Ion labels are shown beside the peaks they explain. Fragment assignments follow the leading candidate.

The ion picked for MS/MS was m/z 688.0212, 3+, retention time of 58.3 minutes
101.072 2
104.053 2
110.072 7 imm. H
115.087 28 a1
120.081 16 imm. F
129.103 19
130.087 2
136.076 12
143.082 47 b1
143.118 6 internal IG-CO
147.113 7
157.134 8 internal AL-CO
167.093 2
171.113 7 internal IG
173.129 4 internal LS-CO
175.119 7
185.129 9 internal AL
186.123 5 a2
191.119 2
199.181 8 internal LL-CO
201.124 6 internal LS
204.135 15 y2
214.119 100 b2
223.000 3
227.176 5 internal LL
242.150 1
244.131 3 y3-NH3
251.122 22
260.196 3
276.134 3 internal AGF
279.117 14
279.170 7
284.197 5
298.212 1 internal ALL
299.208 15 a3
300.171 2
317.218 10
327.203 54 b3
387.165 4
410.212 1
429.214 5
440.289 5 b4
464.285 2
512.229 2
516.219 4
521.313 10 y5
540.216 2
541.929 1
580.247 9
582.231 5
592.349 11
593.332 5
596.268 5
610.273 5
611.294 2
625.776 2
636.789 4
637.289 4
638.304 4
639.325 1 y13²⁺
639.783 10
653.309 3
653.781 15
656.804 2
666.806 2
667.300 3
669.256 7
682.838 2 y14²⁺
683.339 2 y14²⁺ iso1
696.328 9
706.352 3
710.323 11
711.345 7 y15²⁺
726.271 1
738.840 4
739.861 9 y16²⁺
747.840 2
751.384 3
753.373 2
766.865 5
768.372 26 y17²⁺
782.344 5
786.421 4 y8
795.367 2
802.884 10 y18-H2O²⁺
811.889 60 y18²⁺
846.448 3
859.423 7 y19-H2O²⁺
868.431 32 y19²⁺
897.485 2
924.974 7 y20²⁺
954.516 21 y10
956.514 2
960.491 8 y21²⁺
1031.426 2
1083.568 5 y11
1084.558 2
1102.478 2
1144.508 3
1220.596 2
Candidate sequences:
  [+43.0058]-VALLSGGGSGHEPAHAGFIGKG (0.98)
PTMs: carbamylation on the N-terminus; Chemical formula: C90H140N28O28; Intensity explained: 65%; Bonds covered: 14 of 21; Protein match: Triokinase/FMN cyclase (TKFC, Q3LXA3); Position in protein: 49-70; Protein's organism: Homo sapiens; Observed mass: 2061.042 Da; Stretches of unproven order: G10-H11, P13-A14, H15-G17, F18-G20, K21-G22

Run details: Source organism: Homo sapiens. Sample conditions: material: liver tissue; method: LC-MS/MS, Q Exactive HF. Fragmentation | HCD.